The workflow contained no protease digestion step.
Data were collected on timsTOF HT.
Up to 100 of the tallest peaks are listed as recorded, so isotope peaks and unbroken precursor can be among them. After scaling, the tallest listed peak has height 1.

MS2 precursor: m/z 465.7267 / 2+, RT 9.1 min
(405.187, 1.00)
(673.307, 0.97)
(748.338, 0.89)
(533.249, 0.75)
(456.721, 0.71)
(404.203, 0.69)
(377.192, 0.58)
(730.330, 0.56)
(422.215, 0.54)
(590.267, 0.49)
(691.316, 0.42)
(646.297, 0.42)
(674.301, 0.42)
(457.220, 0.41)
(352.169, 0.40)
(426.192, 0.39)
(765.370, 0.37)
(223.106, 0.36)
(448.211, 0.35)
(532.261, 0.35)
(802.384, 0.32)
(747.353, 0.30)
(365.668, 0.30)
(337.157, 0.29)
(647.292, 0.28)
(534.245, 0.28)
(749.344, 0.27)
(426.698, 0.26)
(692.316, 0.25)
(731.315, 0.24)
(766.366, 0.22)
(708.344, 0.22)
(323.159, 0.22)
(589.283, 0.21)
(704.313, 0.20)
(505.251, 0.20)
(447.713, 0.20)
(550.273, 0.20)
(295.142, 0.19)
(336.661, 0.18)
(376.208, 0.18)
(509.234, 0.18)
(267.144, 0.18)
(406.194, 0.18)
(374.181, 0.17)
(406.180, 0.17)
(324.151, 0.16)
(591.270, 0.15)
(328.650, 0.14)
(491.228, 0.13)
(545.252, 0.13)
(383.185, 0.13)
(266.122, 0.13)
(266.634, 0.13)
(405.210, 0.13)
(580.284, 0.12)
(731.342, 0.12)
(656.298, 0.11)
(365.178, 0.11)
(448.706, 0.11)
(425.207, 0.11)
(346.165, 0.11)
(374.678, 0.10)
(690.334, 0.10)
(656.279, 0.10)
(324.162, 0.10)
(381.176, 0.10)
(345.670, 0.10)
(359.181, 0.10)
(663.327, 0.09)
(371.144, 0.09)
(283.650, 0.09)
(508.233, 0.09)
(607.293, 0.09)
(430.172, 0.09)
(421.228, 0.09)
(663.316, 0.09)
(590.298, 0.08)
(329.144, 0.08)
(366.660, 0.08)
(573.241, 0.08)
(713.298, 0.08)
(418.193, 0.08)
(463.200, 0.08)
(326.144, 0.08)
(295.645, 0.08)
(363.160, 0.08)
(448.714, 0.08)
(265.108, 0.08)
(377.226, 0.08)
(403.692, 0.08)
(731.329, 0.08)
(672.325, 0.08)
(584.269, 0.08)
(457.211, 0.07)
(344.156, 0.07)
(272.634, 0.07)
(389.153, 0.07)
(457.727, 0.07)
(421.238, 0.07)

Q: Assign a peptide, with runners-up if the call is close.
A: {"QGVHQGTGF": "99%"}

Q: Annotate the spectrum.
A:
y2: 223.106
y3: 324.151
y4: 381.176
y5: 509.234
y6: 646.297
y8: 802.384
b4: 422.215
b5: 550.273
b6: 607.293
b7: 708.344
b8: 765.370
b8++: 383.185
y4-H2O: 363.160
y5-H2O: 491.228
b3-H2O: 267.144
b4-H2O: 404.203
b4-NH3: 405.187
b5-H2O: 532.261
b5-NH3: 533.249
b5-H2O++: 266.634
b6-H2O: 589.283
b6-NH3: 590.267
b6-H2O++: 295.142
b7-H2O: 690.334
b7-NH3: 691.316
b7-H2O++: 345.670
b7-NH3++: 346.165
b8-H2O: 747.353
b8-NH3: 748.338
b8-H2O++: 374.181
precursor-H2O++: 456.721
precursor-NH3++: 457.211
int. QGTG: 344.156
b6-H2O++ isotope: 295.645
b4-H2O isotope: 405.210
b4-NH3 isotope: 406.194
precursor-H2O++ isotope: 457.220
b6-NH3 isotope: 591.270
b7-NH3 isotope: 692.316
b8-NH3 isotope: 749.344
b8 isotope: 766.366

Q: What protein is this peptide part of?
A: Translin (Tsn, Q62348), residues 43 to 51.

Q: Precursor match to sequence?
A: The expected m/z is 465.7250, making the error +3.6 ppm.

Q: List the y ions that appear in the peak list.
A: y2, y3, y4, y5, y6 and y8.

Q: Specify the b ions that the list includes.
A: b4, b5, b6, b7 and b8.